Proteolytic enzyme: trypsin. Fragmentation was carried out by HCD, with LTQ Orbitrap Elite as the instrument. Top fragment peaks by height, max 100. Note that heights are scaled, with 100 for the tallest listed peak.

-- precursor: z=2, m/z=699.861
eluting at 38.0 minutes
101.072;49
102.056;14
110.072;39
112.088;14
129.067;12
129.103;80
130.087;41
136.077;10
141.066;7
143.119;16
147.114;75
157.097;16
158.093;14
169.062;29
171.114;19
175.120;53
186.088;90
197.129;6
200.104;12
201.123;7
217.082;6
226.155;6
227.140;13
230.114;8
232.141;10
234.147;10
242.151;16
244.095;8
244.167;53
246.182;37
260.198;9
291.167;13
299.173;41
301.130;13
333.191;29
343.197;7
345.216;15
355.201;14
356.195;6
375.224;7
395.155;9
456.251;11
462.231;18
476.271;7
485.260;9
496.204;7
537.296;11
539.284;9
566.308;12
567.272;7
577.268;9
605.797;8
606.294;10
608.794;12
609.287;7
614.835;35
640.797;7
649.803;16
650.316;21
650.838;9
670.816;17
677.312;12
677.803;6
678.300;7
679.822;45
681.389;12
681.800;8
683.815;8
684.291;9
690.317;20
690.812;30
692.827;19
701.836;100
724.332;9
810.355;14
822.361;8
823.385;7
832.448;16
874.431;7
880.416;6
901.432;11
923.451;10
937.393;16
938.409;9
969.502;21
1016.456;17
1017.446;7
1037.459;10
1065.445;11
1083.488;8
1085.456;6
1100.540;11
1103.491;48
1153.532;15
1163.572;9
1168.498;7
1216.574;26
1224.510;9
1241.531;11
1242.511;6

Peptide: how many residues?
A total of 12 residues.

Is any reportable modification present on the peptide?
No modification to report.

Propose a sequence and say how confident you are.
VAQMHNELTEVK
Assignment confidence: 99%
Lower-ranked matches: none

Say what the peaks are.
147.114,y1
246.182,y2
375.224,y3
476.271,y4
832.448,y7
969.502,y8
485.260,y8^2
1100.540,y9
650.316,y11^2
171.114,b2
299.173,b3
567.272,b5
810.355,b7
923.451,b8
462.231,b8^2
1153.532,b10
577.268,b10^2
129.103,y1-H2O
130.087,y1-NH3
605.797,y10-H2O^2
606.294,y10-NH3^2
143.119,a2
101.072,imm(Q)
102.056,imm(E)
110.072,imm(H)

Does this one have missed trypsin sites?
Missed cleavages: none.

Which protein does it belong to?
Alpha N-terminal protein methyltransferase 1 (CAALFM_C700490CA, A0A1D8PQL1), residues 114 to 125.